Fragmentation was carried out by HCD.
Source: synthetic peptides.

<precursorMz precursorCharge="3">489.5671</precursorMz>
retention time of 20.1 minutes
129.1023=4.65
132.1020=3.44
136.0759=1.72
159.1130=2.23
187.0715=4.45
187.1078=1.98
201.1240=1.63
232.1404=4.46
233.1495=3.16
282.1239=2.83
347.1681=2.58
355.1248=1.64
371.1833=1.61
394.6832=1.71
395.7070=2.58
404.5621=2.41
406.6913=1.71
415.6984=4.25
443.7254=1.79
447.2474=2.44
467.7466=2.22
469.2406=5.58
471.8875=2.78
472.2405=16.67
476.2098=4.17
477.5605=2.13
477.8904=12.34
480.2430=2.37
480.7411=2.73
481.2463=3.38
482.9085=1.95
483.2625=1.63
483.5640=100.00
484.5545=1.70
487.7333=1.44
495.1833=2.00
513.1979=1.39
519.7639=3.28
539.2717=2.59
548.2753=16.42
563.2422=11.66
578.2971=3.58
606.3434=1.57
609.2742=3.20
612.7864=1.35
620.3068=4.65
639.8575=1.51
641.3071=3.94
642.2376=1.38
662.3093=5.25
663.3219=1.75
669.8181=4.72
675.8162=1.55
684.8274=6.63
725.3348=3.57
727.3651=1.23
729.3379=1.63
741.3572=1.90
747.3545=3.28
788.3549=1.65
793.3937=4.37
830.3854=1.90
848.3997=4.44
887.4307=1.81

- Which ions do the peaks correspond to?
  232.1404 → y2 +GR
347.1681 → y3 +D
476.2098 → y4 +E
563.2422 → y5 +S
282.1239 → y5^2
662.3093 → y6 +V
395.7070 → y7^2 +K
469.2406 → y8^2 +F
519.7639 → y9^2 +T
548.2753 → y10^2 +G
641.3071 → y12^2 +GE
669.8181 → y13^2 +G
539.2717 → y10-18^2
355.1248 → b4-17
513.1979 → b6-17
788.3549 → b8-17
394.6832 → b8-17^2
887.4307 → b9-17
443.7254 → b9-18^2
487.7333 → b10-17^2
609.2742 → b12-18^2
483.5640 → precursor-18^3
159.1130 → int(VS-28)
187.0715 → int(GE)
187.1078 → int(VS)

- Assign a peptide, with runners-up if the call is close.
  QGGEGTFKVSEDGR (near certain, 99%)

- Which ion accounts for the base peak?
  m/z 483.5640 is precursor-18^3: the whole peptide after loss of water.

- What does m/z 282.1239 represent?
  That peak, m/z 282.1239, is y5^2: the last 5 residues (SEDGR), charge 2+.

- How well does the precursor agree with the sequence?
  That is an error of -0.2 ppm, since the calculated m/z is 489.5672.